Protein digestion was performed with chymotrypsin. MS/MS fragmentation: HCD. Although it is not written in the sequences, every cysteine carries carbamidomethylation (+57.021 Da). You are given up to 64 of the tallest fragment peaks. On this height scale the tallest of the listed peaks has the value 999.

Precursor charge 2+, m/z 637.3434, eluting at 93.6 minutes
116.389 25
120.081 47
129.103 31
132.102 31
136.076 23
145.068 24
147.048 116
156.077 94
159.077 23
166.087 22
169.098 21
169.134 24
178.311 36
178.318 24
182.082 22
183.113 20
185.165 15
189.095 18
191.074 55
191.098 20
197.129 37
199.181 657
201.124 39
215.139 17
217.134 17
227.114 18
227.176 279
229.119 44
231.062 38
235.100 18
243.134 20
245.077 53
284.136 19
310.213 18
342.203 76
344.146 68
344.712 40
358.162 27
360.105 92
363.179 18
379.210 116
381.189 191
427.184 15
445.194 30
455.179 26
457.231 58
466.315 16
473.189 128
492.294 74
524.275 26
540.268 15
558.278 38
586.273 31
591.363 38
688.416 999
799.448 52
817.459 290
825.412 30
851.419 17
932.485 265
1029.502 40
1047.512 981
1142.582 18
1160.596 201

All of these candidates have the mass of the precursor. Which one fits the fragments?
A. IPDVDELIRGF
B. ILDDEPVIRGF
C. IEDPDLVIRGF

(B)

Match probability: 0.99
Interpreted peaks:
mz,ion
166.087,y1
379.210,y3
492.294,y4
591.363,y5
688.416,y6
344.712,y6^2
817.459,y7
932.485,y8
1047.512,y9
1160.596,y10
227.176,b2
342.203,b3
457.231,b4
586.273,b5
799.448,y7-H2O
1029.502,y9-H2O
1142.582,y10-H2O
199.181,a2
558.278,a5
169.134,int. PV-CO
197.129,int. PV
201.124,int. LD-CO
229.119,int. LD
231.062,int. DD
245.077,int. DE
310.213,int. PVI
344.146,int. LDD
360.105,int. DDE
466.315,int. PVIR
473.189,int. LDDE
120.081,imm F